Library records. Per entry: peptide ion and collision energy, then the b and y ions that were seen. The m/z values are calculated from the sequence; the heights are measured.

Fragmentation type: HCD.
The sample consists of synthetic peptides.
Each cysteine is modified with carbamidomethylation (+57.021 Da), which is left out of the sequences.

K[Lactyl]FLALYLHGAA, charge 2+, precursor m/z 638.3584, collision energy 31
218.114|14 = y3
316.164|51 = y6++
323.202|5 = b5++
348.192|303 = b2
355.172|325 = y4
408.224|1000 = y8++
461.276|269 = b3
464.766|2 = y9++
468.257|106 = y5
532.313|44 = b4
593.835|3 = b10++
631.320|83 = y6
645.397|32 = b5
744.404|77 = y7
808.460|22 = b6
815.441|110 = y8
928.525|199 = y9
1075.594|27 = y10

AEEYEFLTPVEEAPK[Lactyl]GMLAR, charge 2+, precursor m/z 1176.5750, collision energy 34
175.119|95 = y1
201.087|149 = b2
246.156|21 = y2
330.130|179 = b3
359.240|20 = y3
490.281|10 = y4
493.193|45 = b4
547.302|47 = y5
622.235|47 = b5
685.361|11 = y12++
747.418|9 = y6
769.304|24 = b6
844.471|195 = y7
882.388|12 = b7
915.508|185 = y8
983.436|9 = b8
1044.551|111 = y9
1173.593|98 = y10
1272.662|41 = y11
1369.714|1000 = y12
1470.762|267 = y13
1583.846|109 = y14
1730.915|48 = y15
1859.957|10 = y16

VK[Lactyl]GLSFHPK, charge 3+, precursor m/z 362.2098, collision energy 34
147.113|412 = y1
191.116|140 = y3++
244.166|1000 = y2
300.192|260 = b2
308.166|26 = y5++
357.213|354 = b3
381.224|233 = y3
470.297|30 = b4
528.293|62 = y4
615.325|375 = y5
728.409|78 = y6
785.430|168 = y7

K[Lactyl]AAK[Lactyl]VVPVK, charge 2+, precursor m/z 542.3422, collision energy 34
147.113|240 = y1
246.181|67 = y2
272.160|291 = b2
321.695|14 = b5++
343.198|354 = b3
343.234|1000 = y3
371.229|235 = b6++
406.766|20 = y7++
419.755|9 = b7++
442.302|215 = y4
541.371|100 = y5
543.314|147 = b4
642.382|200 = b5
741.451|71 = b6
741.487|97 = y6
812.524|520 = y7
838.503|12 = b7
883.561|298 = y8

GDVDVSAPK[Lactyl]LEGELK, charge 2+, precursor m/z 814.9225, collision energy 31
147.113|178 = y1
173.056|129 = b2
260.197|103 = y2
272.124|200 = b3
387.151|581 = b4
389.239|17 = y3
446.261|285 = y4
471.232|40 = b9++
486.219|166 = b5
493.282|124 = y8++
527.774|29 = b10++
528.800|37 = y9++
573.251|58 = b6
575.304|190 = y5
644.289|79 = b7
685.328|8 = b13++
688.388|117 = y6
741.341|41 = b8
786.412|52 = y14++
888.504|40 = y7
985.556|1000 = y8
1054.542|4 = b10
1056.594|201 = y9
1143.626|547 = y10
1242.694|73 = y11
1357.721|54 = y12

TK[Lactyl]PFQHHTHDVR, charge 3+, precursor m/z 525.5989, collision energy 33
274.187|1000 = y2
302.171|312 = b2
451.223|150 = y7++
637.313|671 = y10++
764.380|212 = y6

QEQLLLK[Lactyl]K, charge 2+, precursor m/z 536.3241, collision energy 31
147.113|469 = y1
258.108|178 = b2
287.202|9 = y4++
347.229|1000 = y2
386.167|76 = b3
460.313|754 = y3
499.251|21 = b4
573.397|687 = y4
612.335|44 = b5
686.481|424 = y5
725.419|95 = b6
814.540|229 = y6
925.535|57 = b7
943.582|48 = y7